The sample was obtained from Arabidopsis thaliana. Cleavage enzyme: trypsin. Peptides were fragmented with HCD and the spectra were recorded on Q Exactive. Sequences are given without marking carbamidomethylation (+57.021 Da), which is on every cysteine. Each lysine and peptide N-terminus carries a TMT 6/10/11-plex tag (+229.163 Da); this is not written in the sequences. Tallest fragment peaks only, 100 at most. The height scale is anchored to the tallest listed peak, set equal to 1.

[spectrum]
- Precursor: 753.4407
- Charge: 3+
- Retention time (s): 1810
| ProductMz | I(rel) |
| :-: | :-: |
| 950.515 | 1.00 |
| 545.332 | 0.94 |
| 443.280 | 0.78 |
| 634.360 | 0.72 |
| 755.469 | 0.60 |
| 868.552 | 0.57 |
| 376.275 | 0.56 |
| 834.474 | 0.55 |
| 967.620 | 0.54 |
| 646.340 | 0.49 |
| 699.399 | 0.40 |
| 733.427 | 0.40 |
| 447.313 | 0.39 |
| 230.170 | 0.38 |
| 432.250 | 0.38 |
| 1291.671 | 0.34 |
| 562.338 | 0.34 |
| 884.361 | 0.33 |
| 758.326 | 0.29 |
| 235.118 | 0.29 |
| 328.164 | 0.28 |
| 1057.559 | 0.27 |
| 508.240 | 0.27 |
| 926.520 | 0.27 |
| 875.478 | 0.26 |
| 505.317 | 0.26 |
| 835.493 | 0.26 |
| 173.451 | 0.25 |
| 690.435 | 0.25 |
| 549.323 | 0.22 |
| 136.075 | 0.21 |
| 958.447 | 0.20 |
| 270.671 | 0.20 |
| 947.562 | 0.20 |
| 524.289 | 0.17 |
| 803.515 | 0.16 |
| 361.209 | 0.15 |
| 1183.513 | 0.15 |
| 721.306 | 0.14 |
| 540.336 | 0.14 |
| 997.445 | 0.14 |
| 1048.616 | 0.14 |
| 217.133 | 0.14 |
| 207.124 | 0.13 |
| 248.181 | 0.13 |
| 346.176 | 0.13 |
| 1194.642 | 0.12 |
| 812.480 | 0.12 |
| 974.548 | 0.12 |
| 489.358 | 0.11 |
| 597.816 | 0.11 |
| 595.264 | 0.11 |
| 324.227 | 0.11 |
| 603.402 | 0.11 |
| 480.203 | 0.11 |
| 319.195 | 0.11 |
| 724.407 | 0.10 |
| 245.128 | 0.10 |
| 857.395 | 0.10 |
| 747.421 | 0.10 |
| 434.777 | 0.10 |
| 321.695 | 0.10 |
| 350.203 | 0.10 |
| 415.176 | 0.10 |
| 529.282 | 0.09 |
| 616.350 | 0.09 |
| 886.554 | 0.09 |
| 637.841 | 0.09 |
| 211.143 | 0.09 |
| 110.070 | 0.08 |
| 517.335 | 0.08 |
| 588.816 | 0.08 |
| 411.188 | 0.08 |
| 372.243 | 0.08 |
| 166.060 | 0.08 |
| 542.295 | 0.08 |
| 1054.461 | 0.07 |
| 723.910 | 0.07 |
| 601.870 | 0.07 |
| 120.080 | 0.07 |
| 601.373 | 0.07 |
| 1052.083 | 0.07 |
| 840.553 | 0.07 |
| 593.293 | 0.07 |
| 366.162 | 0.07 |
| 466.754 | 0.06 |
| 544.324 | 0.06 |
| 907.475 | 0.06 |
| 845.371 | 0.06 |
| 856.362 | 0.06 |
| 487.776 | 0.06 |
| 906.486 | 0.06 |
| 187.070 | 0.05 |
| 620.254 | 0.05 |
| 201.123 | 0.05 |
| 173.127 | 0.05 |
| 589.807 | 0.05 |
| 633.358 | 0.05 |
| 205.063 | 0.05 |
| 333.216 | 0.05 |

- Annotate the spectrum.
  110.070,imm H
230.170,cleaved tag
324.227,int(IPL)
333.216,a1
350.203,y4++
361.209,b1
366.162,int(PHM)
376.275,y1
432.250,b2
447.313,y2
480.203,int(PHMN)
517.335,a3
529.282,y7++
544.324,y3-H2O
545.332,b3
562.338,y3
588.816,y8-H2O++
597.816,y8++
601.373,b9++
601.870,b9++ iso1
646.340,y9++
699.399,y4
723.910,b11++
724.407,b11++ iso1
755.469,b5
812.480,y5
840.553,a6
868.552,b6
906.486,b14++
926.520,y6
967.620,b7
1057.559,y7
1291.671,y9

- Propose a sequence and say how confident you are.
  MAIPLLVPHMNLHDAK (fairly confident)

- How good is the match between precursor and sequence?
  Theory gives m/z 753.4354; the error is then +7.0 ppm.

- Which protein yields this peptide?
  Trans-cinnamate 4-monooxygenase (CYP73A5, P92994), residues 369 to 384 (not unique: other genes encoding it, 3).